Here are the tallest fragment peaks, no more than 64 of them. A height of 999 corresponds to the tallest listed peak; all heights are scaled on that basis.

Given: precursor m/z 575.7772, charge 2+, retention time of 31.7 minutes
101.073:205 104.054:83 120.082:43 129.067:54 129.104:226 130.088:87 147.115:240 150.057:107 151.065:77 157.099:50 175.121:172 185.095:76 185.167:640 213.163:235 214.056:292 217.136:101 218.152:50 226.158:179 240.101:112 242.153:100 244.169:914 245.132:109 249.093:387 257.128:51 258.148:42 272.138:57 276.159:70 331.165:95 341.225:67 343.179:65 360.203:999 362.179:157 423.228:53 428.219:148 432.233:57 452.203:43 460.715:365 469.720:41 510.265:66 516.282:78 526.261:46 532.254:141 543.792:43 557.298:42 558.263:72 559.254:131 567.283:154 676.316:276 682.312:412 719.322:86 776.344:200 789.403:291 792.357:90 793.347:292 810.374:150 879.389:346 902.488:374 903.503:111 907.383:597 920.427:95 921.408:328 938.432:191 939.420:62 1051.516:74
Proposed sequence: GRDNFEGMPK (prob. 0.90)
Chemical formula: C48H75N15O16S; Theoretical neutral mass: 1149.5237 Da; Mass error: +14.0 ppm; Intensity explained: 27%; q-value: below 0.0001; From protein: Cell shape-determining protein MreB (mreB, A0AB35G1H5); Position in protein: 225-234; Organism: Leuconostoc gelidum; Measured neutral mass: 1149.540 Da
Fragment matches:
101.073 205 unknown
104.054 83 imm M
120.082 43 imm F
129.067 54 unknown
129.104 226 y1-18
130.088 87 y1-17
147.115 240 y1
150.057 107 unknown
151.065 77 unknown
157.099 50 unknown
175.121 172 unknown
185.095 76 unknown
185.167 640 unknown
213.163 235 unknown
214.056 292 unknown
217.136 101 unknown
218.152 50 unknown
226.158 179 y2-18
240.101 112 unknown
242.153 100 unknown
244.169 914 y2
245.132 109 unknown
249.093 387 unknown
257.128 51 unknown
258.148 42 unknown
272.138 57 y5-18^2
276.159 70 unknown
331.165 95 unknown
341.225 67 unknown
343.179 65 unknown
360.203 999 unknown
362.179 157 unknown
423.228 53 unknown
428.219 148 unknown
432.233 57 y4
452.203 43 unknown
460.715 365 unknown
469.720 41 unknown
510.265 66 unknown
516.282 78 unknown
526.261 46 unknown
532.254 141 unknown
543.792 43 unknown
557.298 42 unknown
558.263 72 unknown
559.254 131 unknown
567.283 154 unknown
676.316 276 unknown
682.312 412 unknown
719.322 86 b6
776.344 200 b7
789.403 291 unknown
792.357 90 unknown
793.347 292 unknown
810.374 150 unknown
879.389 346 a8
902.488 374 unknown
903.503 111 unknown
907.383 597 b8
920.427 95 unknown
921.408 328 unknown
938.432 191 unknown
939.420 62 unknown
1051.516 74 unknown

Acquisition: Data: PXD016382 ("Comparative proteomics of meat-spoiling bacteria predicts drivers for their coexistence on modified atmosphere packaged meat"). The sample: material: bacterial cells; medium: meat simulation medium; time: exponential growth phase. The proteins underwent trypsin digestion. MS instrument: Q Exactive HF-X | fragmentation: HCD.